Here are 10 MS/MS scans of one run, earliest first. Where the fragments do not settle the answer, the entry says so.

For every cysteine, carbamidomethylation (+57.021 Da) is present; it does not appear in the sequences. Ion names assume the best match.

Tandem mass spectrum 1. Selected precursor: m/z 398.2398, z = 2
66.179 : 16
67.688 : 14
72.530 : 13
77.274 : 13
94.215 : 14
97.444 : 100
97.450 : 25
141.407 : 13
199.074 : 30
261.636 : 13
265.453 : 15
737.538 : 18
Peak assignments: no ion series assigned
Suggested sequence: unassigned

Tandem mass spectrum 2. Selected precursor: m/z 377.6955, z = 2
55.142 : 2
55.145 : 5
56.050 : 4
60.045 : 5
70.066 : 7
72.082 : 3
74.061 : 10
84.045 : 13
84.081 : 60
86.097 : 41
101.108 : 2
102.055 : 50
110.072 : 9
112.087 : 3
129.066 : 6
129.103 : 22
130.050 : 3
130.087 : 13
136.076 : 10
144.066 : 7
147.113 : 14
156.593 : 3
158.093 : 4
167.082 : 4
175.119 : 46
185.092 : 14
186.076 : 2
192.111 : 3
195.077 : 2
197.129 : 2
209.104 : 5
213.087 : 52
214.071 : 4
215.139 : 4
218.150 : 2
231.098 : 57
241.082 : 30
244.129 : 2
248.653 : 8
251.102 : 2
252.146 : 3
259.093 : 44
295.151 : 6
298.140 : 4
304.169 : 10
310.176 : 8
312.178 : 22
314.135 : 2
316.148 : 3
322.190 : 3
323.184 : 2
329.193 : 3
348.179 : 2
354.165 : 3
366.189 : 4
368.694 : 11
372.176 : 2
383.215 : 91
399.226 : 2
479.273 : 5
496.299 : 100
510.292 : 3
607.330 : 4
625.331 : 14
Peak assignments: no ion series assigned
Suggested sequence: unassigned

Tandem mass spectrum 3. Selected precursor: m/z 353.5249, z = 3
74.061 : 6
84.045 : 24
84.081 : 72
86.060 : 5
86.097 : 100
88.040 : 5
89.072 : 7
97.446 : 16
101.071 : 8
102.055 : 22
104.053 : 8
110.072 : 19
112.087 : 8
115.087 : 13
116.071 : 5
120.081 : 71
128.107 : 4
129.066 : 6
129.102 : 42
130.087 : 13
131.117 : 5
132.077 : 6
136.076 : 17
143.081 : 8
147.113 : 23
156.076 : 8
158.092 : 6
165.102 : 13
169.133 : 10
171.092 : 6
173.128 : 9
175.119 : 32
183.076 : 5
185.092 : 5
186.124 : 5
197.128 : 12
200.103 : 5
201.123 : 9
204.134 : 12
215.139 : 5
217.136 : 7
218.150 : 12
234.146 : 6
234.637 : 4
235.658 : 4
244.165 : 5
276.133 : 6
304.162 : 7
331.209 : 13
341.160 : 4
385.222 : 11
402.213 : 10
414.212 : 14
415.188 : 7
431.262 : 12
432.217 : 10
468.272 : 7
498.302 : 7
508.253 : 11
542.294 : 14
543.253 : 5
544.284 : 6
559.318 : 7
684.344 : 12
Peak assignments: y1 +R 175.12; y2 +E 304.16; y3 +Q 432.22; b3 +VRE 385.22; b4 +L 498.30; y1-NH3 158.09; y3-H2O 414.21; y3-NH3 415.19; y4-H2O 543.25; b2-NH3++ 120.08; Imm-E-H2O 84.05; Imm-L/I 86.10; Imm-Q 101.07; Imm-E 102.06; Imm-R-NH3 112.09
Suggested sequence: VRELEQER
Confidence: 0.80

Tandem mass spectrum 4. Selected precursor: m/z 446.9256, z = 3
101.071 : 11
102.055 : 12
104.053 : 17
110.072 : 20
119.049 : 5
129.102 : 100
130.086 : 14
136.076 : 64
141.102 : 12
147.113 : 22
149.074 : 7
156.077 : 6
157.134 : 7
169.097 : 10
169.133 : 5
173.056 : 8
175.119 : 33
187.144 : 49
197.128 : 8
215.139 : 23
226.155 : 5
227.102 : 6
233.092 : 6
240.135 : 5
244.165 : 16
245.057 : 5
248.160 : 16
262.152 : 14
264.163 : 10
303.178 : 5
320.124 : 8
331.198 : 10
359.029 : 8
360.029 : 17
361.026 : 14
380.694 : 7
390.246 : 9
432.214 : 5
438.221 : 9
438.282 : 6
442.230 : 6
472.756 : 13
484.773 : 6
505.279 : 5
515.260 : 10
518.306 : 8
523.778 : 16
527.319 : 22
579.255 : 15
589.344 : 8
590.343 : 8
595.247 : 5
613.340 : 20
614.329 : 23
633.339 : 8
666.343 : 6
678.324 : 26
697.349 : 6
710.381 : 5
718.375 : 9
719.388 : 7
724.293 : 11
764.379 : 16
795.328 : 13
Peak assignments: no ion series assigned
Suggested sequence: unidentified

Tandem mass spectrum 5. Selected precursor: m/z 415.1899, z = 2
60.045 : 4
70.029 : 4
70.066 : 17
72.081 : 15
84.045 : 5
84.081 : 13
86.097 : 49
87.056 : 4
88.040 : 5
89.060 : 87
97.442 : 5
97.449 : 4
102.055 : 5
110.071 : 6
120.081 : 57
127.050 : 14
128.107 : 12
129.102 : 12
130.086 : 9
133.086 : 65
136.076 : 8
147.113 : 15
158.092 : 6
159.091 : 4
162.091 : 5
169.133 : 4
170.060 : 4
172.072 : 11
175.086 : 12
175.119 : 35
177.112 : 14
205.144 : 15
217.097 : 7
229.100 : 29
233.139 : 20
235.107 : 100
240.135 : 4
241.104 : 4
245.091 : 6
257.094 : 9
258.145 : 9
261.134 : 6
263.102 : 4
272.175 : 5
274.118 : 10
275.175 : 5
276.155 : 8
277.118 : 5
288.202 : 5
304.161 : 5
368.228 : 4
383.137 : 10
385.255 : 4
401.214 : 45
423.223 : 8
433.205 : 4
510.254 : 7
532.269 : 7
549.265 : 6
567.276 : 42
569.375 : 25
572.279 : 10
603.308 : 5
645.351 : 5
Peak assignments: y1 +K 147.11; y2 +E 276.16; y3 +F 423.22; y4 +S 510.25; y5 +G 567.28; b2 +DF 263.10; y1-H2O 129.10; y1-NH3 130.09; y2-H2O 258.15; y5-H2O 549.27; b2-H2O 245.09; a1 88.04; a2 235.11; Imm-S 60.05; Imm-E-H2O 84.05; Imm-K-NH3 84.08; Imm-E 102.06; Imm-F 120.08
Suggested sequence: DFGSFEK
Confidence: 0.85

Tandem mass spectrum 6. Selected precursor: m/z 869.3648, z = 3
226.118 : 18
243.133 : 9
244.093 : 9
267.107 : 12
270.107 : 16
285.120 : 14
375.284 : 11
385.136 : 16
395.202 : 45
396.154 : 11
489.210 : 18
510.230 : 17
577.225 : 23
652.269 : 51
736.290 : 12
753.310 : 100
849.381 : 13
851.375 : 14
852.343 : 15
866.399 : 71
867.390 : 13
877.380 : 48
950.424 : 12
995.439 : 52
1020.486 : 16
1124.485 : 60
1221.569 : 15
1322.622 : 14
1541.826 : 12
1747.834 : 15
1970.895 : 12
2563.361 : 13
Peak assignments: no ion series assigned
Suggested sequence: not identified

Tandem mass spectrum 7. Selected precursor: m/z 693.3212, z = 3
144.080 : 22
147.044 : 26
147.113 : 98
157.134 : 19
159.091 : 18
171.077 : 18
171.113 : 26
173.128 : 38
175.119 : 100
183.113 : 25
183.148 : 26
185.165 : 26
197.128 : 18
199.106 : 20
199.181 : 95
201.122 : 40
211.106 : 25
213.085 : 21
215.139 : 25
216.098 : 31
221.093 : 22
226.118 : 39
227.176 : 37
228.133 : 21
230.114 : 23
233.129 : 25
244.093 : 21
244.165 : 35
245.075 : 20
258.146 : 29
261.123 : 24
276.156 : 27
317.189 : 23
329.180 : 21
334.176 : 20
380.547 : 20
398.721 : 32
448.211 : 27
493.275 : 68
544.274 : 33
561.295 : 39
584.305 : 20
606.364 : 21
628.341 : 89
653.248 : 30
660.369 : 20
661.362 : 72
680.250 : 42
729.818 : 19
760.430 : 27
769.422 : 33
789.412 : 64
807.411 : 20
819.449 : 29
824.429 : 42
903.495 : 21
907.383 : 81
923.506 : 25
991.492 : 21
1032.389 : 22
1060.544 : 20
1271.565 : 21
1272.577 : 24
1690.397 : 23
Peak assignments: no ion series assigned
Suggested sequence: not identified

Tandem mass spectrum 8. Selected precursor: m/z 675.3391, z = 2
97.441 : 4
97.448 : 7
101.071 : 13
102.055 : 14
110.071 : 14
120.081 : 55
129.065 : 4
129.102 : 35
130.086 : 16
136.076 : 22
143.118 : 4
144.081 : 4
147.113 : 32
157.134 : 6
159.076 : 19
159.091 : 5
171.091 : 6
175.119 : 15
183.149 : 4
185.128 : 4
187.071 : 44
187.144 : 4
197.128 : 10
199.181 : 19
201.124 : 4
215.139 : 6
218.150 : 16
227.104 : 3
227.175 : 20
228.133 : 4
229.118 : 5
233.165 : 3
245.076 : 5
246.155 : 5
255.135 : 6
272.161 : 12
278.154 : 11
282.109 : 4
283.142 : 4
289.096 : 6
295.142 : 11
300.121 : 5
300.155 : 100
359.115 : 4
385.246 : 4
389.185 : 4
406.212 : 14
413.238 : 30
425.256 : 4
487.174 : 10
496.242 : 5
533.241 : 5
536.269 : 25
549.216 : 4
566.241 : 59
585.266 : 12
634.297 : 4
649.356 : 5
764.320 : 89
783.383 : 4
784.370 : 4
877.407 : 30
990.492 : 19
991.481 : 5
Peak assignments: no ion series assigned
Suggested sequence: not identified

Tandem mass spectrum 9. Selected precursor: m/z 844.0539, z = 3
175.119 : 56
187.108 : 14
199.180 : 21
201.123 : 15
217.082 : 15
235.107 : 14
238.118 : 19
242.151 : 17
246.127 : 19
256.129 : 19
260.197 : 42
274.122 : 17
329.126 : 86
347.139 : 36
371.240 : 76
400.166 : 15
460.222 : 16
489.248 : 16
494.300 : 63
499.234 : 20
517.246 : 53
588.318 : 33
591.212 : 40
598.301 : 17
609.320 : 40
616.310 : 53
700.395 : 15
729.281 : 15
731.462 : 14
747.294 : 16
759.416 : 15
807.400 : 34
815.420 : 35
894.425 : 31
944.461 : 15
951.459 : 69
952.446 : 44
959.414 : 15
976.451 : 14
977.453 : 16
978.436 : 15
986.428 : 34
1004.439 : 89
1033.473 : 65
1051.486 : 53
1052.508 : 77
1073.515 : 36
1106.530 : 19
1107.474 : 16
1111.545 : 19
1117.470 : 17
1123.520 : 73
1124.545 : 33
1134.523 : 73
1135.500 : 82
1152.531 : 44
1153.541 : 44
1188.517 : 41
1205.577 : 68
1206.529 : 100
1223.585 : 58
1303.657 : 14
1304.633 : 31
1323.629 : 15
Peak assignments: no ion series assigned
Suggested sequence: unidentified

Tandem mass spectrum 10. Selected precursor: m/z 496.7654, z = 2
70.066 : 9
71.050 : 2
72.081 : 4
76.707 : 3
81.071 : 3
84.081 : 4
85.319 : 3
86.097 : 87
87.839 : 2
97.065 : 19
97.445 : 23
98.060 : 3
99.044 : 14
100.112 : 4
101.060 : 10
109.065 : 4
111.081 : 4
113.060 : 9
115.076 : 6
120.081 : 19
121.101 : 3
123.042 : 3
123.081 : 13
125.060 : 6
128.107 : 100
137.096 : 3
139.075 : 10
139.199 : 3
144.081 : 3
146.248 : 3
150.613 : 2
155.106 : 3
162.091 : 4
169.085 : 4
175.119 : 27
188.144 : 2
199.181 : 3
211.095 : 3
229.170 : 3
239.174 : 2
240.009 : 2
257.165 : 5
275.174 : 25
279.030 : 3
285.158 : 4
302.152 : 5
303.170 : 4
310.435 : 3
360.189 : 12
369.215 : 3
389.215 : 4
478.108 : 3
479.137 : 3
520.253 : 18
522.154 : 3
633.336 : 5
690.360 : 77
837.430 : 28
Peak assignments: y2 +QK 275.17; y3 +N 389.22; y4 +M 520.25; y5 +L 633.34; b3 +YPV 360.19; Imm-P 70.07; Imm-V 72.08; Imm-K-NH3 84.08; Imm-L/I 86.10
Suggested sequence: YPVLMNQK
Confidence: 0.40

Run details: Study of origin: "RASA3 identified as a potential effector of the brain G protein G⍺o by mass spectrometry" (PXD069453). Organism of origin: Mus musculus. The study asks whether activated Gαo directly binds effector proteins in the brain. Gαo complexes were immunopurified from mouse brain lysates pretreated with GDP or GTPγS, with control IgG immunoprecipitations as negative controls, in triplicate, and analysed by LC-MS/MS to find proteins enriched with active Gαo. Experimental condition: material: whole brain lysate immunoprecipitate; treatment: anti-Gαo IP, GDP; dose: 100 µM nucleotide; extract: gel plug in-gel tryptic digest. Digestion enzyme: trypsin. Measured on Q Exactive Plus (HCD).